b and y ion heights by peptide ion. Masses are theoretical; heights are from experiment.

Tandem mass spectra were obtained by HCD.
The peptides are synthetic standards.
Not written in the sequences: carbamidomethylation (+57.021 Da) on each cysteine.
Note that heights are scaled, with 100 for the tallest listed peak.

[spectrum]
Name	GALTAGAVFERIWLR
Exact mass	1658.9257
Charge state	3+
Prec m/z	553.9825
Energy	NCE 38
Peak m/z	intensity (%)	annotation
129.07	8	b2
175.12	30	y1
242.15	12	b3
288.20	3	y2
343.20	5	b4
372.24	9	y5(2+)
414.23	2	b5
436.76	1	y6(2+)
474.28	4	y3
510.29	4	y7(2+)
537.29	1	b11(2+)
559.83	6	y8(2+)
587.37	5	y4
595.35	7	y9(2+)
623.86	62	y10(2+)
659.37	84	y11(2+)
709.90	100	y12(2+)
743.47	2	y5
766.44	18	y13(2+)

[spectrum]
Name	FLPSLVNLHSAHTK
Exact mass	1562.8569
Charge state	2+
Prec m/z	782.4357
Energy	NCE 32
Peak m/z	intensity (%)	annotation
147.11	6	y1
248.16	12	y2
261.16	14	b2
385.22	8	y3
445.24	3	b4
454.24	2	y8(2+)
456.26	6	y4
503.78	3	y9(2+)
543.29	18	y5
558.33	1	b5
560.32	11	y10(2+)
603.83	11	y11(2+)
652.36	100	y12(2+)
680.35	21	y6
708.90	4	y13(2+)
793.43	7	y7
907.47	27	y8
1006.54	19	y9
1119.63	6	y10
1206.66	8	y11
1303.71	27	y12

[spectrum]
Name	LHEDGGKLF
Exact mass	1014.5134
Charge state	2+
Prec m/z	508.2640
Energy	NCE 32
Peak m/z	intensity (%)	annotation
166.09	23	y1
251.15	100	b2
279.17	24	y2
369.18	38	b7(2+)
380.19	24	b3
407.27	4	y3
425.72	22	b8(2+)
451.72	72	y8(2+)
464.29	2	y4
495.22	9	b4
521.31	8	y5
552.24	6	b5
609.26	32	b6
636.34	11	y6
737.36	36	b7
765.38	33	y7
850.44	4	b8
902.44	3	y8

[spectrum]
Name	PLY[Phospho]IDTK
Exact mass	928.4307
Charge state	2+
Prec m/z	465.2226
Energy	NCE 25
Peak m/z	intensity (%)	annotation
147.11	13	y1
211.14	14	b2
248.16	99	y2
363.19	3	y3
454.17	19	b3
476.27	5	y4
567.26	10	b4
682.28	100	b5
719.30	34	y5
783.33	2	b6
832.39	30	y6

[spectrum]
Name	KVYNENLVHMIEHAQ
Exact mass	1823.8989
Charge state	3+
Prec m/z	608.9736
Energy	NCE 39
Peak m/z	intensity (%)	annotation
147.08	100	y1
218.11	43	y2
228.17	10	b2
355.17	53	y3
391.23	5	b3
433.20	12	y7(2+)
484.22	15	y4
549.29	33	b9(2+)
596.30	3	y10(2+)
597.30	20	y5
614.81	12	b10(2+)
634.32	23	b5
717.84	5	y12(2+)
728.34	28	y6
735.87	8	b12(2+)
748.36	18	b6
799.38	5	y13(2+)
861.45	12	b7
865.40	33	y7
960.51	15	b8
964.47	10	y8
1097.57	5	b9
1228.61	3	b10

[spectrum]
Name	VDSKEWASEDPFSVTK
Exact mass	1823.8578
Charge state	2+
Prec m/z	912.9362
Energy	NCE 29
Peak m/z	intensity (%)	annotation
147.11	9	y1
215.10	9	b2
248.16	28	y2
302.13	5	b3
347.23	10	y3
430.23	11	b4
434.26	17	y4
559.27	46	b5
581.33	3	y5
622.78	1	b11(2+)
678.38	100	y6
745.35	22	b6
762.37	13	y13(2+)
793.41	14	y7
805.89	38	y14(2+)
816.39	20	b7
863.40	8	y15(2+)
903.42	7	b8
922.45	11	y8
1009.48	46	y9
1032.46	4	b9
1080.52	53	y10
1147.49	22	b10
1266.60	50	y11
1391.61	2	b12
1395.64	30	y12
1478.64	3	b13
1577.71	3	b14